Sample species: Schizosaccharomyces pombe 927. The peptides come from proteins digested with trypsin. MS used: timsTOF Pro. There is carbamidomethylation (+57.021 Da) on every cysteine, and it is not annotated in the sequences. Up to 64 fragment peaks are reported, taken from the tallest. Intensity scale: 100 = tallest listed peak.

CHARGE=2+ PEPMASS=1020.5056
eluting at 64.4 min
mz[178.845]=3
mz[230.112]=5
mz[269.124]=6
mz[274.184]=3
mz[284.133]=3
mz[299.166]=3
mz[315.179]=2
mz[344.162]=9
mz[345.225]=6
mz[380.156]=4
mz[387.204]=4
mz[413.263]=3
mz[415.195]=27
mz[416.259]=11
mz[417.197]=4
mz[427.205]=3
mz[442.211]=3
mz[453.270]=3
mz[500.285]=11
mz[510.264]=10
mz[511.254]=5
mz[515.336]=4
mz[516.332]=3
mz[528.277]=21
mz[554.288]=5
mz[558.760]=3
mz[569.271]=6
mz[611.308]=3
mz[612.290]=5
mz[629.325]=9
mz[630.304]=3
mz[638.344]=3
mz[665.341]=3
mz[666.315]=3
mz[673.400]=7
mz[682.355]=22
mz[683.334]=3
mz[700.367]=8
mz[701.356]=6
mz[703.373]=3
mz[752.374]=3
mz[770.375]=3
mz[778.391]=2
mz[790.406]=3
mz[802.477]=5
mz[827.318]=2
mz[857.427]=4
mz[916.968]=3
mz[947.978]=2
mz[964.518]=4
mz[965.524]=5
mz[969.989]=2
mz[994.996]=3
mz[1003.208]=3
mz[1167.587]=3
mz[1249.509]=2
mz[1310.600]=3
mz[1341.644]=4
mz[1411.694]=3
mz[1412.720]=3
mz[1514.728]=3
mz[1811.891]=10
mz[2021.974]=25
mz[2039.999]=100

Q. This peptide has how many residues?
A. Length: 20 residues.

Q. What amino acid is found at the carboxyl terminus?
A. It is arginine (R).

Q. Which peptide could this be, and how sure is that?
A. {"TQNAITASSSDYQSAVAAVR": "99%"}

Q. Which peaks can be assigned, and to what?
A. 274.184 y2; 345.225 y3; 416.259 y4; 515.336 y5; 673.400 y7; 964.518 y9; 1411.694 y14; 969.989 y19^2; 230.112 b2; 344.162 b3; 415.195 b4; 528.277 b5; 629.325 b6; 700.367 b7; 510.264 b5-18; 511.254 b5-17; 611.308 b6-18; 612.290 b6-17; 682.355 b7-18; 683.334 b7-17; 770.375 b8-17; 500.285 a5; 2039.999 prec; 965.524 y9+i

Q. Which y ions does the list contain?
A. y2, y3, y4, y5, y7, y9, y14 and y19.

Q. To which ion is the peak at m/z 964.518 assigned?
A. Ion y9 is the peak at m/z 964.518: the last 9 residues (YQSAVAAVR), charge 1+.

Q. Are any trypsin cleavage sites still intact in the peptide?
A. It has none.

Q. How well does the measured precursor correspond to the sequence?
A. Error +2.3 ppm vs. calculated m/z 1020.5033.